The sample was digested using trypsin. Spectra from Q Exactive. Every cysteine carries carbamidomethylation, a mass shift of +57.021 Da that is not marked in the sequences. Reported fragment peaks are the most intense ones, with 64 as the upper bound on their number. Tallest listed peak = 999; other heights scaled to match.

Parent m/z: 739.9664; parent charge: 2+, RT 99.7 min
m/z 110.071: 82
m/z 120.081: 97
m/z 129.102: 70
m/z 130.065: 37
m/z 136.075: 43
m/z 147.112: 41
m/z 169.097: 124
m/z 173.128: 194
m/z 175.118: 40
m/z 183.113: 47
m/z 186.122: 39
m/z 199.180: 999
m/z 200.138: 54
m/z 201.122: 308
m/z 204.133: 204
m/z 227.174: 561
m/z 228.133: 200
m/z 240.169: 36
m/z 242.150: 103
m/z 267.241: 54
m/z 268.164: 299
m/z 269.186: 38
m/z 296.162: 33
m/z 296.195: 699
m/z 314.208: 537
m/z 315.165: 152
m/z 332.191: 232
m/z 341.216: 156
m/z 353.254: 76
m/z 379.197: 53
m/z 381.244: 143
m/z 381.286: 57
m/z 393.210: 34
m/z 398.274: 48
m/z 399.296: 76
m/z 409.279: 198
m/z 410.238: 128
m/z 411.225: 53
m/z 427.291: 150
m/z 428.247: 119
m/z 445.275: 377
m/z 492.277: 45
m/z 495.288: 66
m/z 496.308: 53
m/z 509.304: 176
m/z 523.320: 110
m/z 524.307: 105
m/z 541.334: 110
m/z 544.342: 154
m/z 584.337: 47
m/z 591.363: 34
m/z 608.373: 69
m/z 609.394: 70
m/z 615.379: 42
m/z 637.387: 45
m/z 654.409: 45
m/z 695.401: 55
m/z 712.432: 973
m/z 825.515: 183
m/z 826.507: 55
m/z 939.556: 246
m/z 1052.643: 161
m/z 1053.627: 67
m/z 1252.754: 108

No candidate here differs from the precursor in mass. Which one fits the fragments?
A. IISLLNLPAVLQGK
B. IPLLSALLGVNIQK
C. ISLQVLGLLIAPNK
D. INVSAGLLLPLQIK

A, that is, IISLLNLPAVLQGK. Matched fragment ions of the b and y series: 15 for A, 1 for B, 6 for C and 2 for D.

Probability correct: 0.99
Interpreted peaks: 129.102 -> y1-H2O | 147.112 -> y1 | 169.097 -> internal-PA | 173.128 -> internal-IS-CO | 183.113 -> internal-IS-H2O | 186.122 -> y2-H2O | 199.180 -> a2 | 200.138 -> internal-LN-CO | 201.122 -> internal-IS | 204.133 -> y2 | 227.174 -> b2 | 228.133 -> internal-LN | 242.150 -> internal-LQ | 268.164 -> internal-PAV | 296.195 -> b3-H2O | 314.208 -> b3 | 315.165 -> y3-NH3 | 332.191 -> y3 | 341.216 -> internal-LLN | 399.296 -> a4 | 409.279 -> b4-H2O | 427.291 -> b4 | 428.247 -> y4-NH3 | 445.275 -> y4 | 509.304 -> internal-PAVLQ | 544.342 -> y5 | 615.379 -> y6 | 637.387 -> b6-NH3 | 654.409 -> b6 | 695.401 -> y7-NH3 | 712.432 -> y7 | 825.515 -> y8 | 939.556 -> y9 | 1052.643 -> y10 | 1252.754 -> y12